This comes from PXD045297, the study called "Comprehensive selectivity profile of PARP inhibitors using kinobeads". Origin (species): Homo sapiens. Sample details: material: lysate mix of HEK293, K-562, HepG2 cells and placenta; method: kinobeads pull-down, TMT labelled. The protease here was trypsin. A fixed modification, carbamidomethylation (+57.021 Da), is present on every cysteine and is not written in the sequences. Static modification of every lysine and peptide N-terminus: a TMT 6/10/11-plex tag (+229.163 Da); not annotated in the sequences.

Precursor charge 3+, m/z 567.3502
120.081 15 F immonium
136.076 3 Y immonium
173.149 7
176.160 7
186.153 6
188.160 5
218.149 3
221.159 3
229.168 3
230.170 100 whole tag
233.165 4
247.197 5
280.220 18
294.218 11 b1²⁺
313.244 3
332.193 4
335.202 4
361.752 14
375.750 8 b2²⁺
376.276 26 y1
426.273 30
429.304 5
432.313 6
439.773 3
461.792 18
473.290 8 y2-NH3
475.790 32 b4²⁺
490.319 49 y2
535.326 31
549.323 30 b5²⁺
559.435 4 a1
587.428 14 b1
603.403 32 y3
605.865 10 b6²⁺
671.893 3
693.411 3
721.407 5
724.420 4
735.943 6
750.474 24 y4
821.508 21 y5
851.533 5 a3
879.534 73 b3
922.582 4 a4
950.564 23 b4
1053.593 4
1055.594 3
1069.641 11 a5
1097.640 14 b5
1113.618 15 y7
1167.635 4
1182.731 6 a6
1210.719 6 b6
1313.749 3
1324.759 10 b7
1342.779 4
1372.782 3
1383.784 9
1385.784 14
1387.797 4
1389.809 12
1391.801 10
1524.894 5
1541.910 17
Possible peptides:
#1 KYEAFLNK: confident
Intensity explained: 65% | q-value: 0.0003 | Precursor neutral mass: 1699.029 Da